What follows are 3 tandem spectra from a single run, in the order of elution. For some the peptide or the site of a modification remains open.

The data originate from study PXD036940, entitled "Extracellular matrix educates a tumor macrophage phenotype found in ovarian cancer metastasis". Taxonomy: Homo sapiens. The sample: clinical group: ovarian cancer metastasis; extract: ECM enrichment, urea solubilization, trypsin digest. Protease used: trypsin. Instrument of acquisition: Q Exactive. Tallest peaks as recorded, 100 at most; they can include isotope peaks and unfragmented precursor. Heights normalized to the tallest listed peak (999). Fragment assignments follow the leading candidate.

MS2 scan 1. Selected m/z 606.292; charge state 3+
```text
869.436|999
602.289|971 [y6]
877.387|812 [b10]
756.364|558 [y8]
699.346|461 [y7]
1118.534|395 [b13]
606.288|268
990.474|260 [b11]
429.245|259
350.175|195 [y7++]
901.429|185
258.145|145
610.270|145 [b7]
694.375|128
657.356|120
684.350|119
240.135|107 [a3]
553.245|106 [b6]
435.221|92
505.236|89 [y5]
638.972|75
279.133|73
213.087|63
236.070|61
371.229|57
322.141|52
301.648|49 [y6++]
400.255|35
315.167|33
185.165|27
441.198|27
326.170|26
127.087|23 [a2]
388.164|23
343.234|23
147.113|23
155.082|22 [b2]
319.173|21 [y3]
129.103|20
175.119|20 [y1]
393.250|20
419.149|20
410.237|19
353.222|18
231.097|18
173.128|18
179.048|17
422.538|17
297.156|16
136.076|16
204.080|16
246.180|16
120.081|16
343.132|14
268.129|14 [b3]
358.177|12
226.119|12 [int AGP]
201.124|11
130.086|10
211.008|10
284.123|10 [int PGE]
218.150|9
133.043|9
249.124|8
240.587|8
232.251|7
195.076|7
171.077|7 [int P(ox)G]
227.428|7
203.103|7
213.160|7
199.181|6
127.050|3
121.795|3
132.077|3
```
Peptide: GPP(ox)GPMGPP(ox)GLAGPPGESGR
How sure: 65%
Lower-ranked matches: another sequence or form (confidence 35%)

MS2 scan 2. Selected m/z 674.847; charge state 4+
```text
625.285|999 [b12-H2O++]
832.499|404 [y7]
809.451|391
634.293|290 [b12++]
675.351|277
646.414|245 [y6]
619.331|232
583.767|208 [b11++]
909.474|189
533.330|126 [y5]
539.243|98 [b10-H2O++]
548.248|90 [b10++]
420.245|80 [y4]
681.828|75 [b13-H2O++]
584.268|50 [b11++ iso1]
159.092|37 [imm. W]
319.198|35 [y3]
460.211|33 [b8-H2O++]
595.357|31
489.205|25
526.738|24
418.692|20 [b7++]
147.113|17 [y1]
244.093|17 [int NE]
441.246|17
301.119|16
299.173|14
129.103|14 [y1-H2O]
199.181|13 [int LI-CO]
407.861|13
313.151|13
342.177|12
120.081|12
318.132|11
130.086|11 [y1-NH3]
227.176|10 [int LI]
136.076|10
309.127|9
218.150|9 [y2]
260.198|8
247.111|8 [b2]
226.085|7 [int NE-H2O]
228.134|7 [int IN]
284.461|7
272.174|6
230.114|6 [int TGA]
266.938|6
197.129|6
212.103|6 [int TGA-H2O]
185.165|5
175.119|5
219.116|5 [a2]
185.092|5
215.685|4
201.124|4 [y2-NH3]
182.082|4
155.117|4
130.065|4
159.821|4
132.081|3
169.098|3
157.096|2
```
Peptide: M(ox)VSHHN(deam)LTTGATLINEQWLLTTAK
How sure: 75%
Lower-ranked matches: another sequence or form (confidence 25%)

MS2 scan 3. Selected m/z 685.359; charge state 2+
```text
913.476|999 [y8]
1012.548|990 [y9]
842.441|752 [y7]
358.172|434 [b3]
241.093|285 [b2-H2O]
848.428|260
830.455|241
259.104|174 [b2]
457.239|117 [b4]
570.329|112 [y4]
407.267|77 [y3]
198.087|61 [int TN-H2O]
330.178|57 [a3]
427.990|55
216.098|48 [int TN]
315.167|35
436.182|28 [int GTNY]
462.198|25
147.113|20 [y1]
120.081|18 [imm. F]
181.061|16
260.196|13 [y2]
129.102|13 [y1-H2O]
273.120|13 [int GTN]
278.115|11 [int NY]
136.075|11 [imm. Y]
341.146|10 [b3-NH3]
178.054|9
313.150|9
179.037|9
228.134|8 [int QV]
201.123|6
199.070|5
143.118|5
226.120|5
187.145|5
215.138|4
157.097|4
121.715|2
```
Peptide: (carb)-SQVVAGTNYFIK
How sure: 90%
Calculated monoisotopic mass: 1368.7038 Da
Stretches of unproven order: S1-Q2, G6-N8